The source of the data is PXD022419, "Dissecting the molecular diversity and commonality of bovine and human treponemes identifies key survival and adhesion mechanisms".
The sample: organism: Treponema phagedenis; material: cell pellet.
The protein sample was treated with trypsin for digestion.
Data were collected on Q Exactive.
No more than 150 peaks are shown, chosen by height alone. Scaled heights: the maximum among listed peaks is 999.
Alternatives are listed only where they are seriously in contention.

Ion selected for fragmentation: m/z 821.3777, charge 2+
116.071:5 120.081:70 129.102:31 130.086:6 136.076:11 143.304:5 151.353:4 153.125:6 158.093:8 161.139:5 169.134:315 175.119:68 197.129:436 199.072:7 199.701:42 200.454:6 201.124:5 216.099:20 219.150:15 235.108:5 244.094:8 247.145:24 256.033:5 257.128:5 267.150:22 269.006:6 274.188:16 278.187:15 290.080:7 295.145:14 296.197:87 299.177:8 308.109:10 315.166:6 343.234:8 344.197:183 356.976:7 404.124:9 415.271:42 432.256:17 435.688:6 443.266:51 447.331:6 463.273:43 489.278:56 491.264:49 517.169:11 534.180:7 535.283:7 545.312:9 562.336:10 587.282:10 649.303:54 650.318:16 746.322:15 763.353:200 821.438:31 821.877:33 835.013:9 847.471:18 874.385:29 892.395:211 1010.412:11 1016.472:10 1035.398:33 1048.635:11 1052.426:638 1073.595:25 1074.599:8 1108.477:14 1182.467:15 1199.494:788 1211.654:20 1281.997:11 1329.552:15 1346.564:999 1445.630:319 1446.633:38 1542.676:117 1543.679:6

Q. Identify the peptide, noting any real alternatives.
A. VPVFFC[+57.0215]ENC[+57.0215]GGTVR, 99%

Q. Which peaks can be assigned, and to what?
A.
1346.56,y11
1199.49,y10
1052.43,y9
197.13,b2
1445.63,y12
169.13,a2
892.40,y8
763.35,y7
344.20,internal-PVF
1542.68,y13
296.20,b3
120.08,imm(F)
175.12,y1
489.28,y5
649.30,y6
443.27,b4
491.26,internal-PVFF
415.27,a4
1446.63,y12 iso1
1035.40,y9-NH3
874.39,y8-H2O
247.15,internal-VF
267.15,internal-FF-CO
216.10,internal-GGT
432.26,y4
274.19,y2
219.15,internal-VF-CO
278.19,b3-H2O
746.32,y7-NH3
1182.47,y10-NH3
295.15,internal-FF
308.11,internal-FC[+57.0215]
404.12,internal-C[+57.0215]EN
158.09,y1-NH3
244.09,internal-EN
290.08,internal-C[+57.0215]E
315.17,internal-GGTV
1543.68,y13 iso1
201.12,internal-TV

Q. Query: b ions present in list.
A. b2, b3 and b4.